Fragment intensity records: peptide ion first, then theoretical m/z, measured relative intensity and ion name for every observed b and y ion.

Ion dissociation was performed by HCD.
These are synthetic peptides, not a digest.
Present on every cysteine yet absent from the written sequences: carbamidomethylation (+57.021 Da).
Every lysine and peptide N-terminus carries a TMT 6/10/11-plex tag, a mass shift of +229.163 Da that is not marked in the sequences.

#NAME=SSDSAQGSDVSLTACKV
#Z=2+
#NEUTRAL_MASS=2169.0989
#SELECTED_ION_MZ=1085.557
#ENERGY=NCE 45
n peak_mz I ion
1 317.20 25 b1+
2 404.23 11 b2+
3 475.34 14 y2+
4 519.26 100 b3+
5 606.29 40 b4+
6 635.37 14 y3+
7 677.33 23 b5+
8 706.41 10 y4+
9 805.39 13 b6+
10 807.46 6 y5+
11 862.41 6 b7+
12 920.54 2 y6+
13 949.44 3 b8+
14 1007.58 3 y7+
15 1064.47 26 b9+
16 1163.54 4 b10+

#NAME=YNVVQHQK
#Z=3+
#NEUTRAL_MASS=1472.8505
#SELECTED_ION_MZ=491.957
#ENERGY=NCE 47
n peak_mz I ion
1 321.20 4 y3++
2 376.28 36 y1+
3 393.23 23 b1+
4 504.33 30 y2+
5 507.28 100 b2+
6 606.34 54 b3+
7 641.39 6 y3+
8 705.41 14 b4+
9 769.45 1 y4+
10 833.47 4 b5+

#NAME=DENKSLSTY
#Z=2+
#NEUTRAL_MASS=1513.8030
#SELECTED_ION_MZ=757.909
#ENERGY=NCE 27
n peak_mz I ion
1 182.08 2 y1+
2 283.13 6 y2+
3 345.20 28 b1+
4 473.27 26 b4++
5 474.24 21 b2+
6 516.79 33 b5++
7 573.33 83 b6++
8 588.28 10 b3+
9 616.85 95 b7++
10 667.37 100 b8++
11 927.53 8 y6+
12 945.54 5 b4+
13 1032.57 3 b5+
14 1041.58 18 y7+
15 1145.66 7 b6+
16 1170.62 20 y8+
17 1232.69 4 b7+

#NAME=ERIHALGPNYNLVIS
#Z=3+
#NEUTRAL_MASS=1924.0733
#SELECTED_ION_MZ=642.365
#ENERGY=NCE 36
n peak_mz I ion
1 110.07 1 H immonium
2 219.13 8 y2+
3 383.23 1 b4++
4 418.75 2 b5++
5 475.29 5 b6++
6 503.80 12 b7++
7 515.31 1 b2+
8 552.33 1 b8++
9 609.35 47 b9++
10 628.40 1 b3+
11 690.88 25 b10++
12 747.90 100 b11++
13 765.46 2 b4+
14 804.45 20 b12++
15 836.49 1 b5+
16 853.98 3 b13++
17 949.58 2 b6+
18 1006.60 1 b7+

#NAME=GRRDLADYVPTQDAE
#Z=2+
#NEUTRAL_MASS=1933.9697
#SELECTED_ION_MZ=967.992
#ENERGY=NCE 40
n peak_mz I ion
1 148.06 7 y1+
2 219.10 4 y2+
3 334.12 1 y3+
4 443.29 8 b2+
5 462.18 4 y4+
6 507.29 100 b7++
7 563.23 3 y5+
8 588.82 18 b8++
9 599.39 4 b3+
10 638.35 7 b9++
11 660.28 15 y6+
12 686.88 3 b10++
13 714.42 3 b4+
14 737.40 4 b11++
15 801.43 4 b12++
16 858.95 15 b13++
17 898.54 3 b6+
18 1013.57 9 b7+
19 1176.63 2 b8+
20 1275.70 1 b9+

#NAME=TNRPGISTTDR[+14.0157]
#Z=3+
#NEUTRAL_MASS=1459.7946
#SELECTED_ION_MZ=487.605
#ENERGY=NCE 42
n peak_mz I ion
1 189.13 100 y1+
2 301.18 9 b3++
3 304.16 8 y2+
4 331.22 17 b1+
5 378.22 5 b5++
6 405.21 9 y3+
7 430.73 6 y8++
8 434.76 3 b6++
9 445.26 12 b2+
10 506.26 12 y4+
11 528.80 4 b8++
12 579.33 3 b9++
13 593.29 47 y5+
14 601.36 4 b3+
15 636.84 15 b10++
16 706.37 8 y6+
17 763.39 15 y7+
18 860.45 33 y8+

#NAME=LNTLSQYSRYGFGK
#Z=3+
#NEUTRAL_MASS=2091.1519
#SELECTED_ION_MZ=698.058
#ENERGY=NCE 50
n peak_mz I ion
1 343.25 90 b1+
2 376.28 60 y1+
3 433.30 59 y2+
4 457.30 96 b2+
5 558.34 100 b3+
6 580.37 19 y3+
7 637.39 33 y4+
8 671.43 45 b4+
9 758.46 31 b5+
10 800.45 20 y5+
11 886.52 14 b6+
12 1136.61 5 b8+

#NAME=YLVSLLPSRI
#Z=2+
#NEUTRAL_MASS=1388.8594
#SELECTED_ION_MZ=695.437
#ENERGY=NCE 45
n peak_mz I ion
1 393.23 97 b1+
2 472.29 38 y4+
3 506.32 73 b2+
4 585.37 14 y5+
5 605.39 61 b3+
6 692.42 100 b4+
7 805.50 26 b5+
8 884.56 31 y8+
9 918.59 11 b6+

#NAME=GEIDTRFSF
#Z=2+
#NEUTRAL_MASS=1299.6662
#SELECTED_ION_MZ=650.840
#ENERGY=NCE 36
n peak_mz I ion
1 166.09 7 y1+
2 253.12 8 y2+
3 287.19 4 b1+
4 400.19 2 y3+
5 416.23 17 b2+
6 451.25 11 b6++
7 524.78 2 b7++
8 529.32 12 b3+
9 556.29 2 y4+
10 568.30 5 b8++
11 644.35 100 b4+
12 657.34 92 y5+
13 745.39 5 b5+
14 772.36 2 y6+
15 885.45 9 y7+
16 1014.49 2 y8+

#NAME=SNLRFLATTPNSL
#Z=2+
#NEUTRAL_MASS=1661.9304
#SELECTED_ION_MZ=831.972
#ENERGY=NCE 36
n peak_mz I ion
1 132.10 11 y1+
2 219.13 23 y2+
3 317.20 15 b1+
4 333.18 19 y3+
5 430.23 100 y4+
6 431.25 29 b2+
7 480.80 14 b6++
8 516.31 20 b7++
9 531.28 11 y5+
10 544.33 15 b3+
11 566.84 37 b8++
12 617.36 54 b9++
13 665.89 8 b10++
14 700.43 17 b4+
15 722.91 69 b11++
16 766.43 23 b12++
17 847.50 7 b5+
18 960.58 12 b6+
19 1031.62 15 b7+
20 1132.67 14 b8+
21 1233.72 30 b9+
22 1346.74 5 y12+
23 1444.81 7 b11+

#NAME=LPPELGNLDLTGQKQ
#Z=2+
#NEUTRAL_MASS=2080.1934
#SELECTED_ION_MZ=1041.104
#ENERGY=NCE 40
n peak_mz I ion
1 147.08 1 y1+
2 343.25 100 b1+
3 440.31 11 b2+
4 504.33 38 y2+
5 632.39 10 y3+
6 666.40 8 b4+
7 689.41 38 y4+
8 779.49 2 b5+
9 790.46 32 y5+
10 821.45 1 y13++
11 869.98 6 y14++
12 903.55 29 y6+
13 950.55 3 b7+
14 1018.57 16 y7+
15 1063.63 1 b8+
16 1131.66 7 y8+
17 1178.66 3 b9+
18 1245.70 4 y9+
19 1302.72 8 y10+
20 1415.81 4 y11+
21 1641.90 3 y13+
22 1738.95 3 y14+